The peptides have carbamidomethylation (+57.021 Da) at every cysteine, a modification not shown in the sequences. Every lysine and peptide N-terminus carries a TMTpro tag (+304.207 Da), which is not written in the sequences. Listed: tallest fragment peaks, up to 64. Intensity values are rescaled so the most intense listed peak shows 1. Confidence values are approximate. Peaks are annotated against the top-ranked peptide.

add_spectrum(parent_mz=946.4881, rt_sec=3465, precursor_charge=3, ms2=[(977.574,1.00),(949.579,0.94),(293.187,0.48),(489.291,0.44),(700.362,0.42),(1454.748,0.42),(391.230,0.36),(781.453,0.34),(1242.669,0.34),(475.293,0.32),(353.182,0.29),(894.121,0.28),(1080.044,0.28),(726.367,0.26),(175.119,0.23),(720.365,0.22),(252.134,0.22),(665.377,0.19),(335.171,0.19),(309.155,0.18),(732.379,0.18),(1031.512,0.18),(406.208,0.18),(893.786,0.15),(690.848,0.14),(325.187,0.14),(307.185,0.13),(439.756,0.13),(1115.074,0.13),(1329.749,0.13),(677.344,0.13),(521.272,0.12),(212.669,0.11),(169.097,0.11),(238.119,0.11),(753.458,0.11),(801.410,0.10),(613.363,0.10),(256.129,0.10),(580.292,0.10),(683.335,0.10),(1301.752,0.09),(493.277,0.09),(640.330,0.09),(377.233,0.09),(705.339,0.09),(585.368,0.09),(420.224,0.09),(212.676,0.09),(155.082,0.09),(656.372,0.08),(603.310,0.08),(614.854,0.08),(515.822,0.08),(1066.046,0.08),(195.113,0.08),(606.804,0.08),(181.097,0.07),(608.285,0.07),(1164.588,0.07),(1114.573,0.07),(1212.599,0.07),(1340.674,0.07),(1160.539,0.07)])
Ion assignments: [(175.12, "y1"), (606.80, "b8++"), (656.37, "b3-NH3"), (690.85, "b10++"), (726.37, "b11++"), (732.38, "y6"), (1160.54, "y10"), (1212.60, "b8")]
Putative IDs:
- DRPSSAMYPAAILENGQPANFQR (probable, 90%)
Mods: only the fixed ones | Molecular formula: C117[13C]7H194N34[15N]2O38S | Calculated monoisotopic mass: 2836.4251 Da | Error: +6.1 ppm | Explained intensity: 9% | Cleavages seen: 6 of 22 | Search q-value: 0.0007 | Species: Rattus norvegicus

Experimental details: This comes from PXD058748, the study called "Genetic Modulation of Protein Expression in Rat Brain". organism=Rattus norvegicus. Experimental condition: material: whole brain. The proteins had been digested by trypsin. Spectra were acquired by HCD fragmentation; the instrument was Orbitrap Fusion.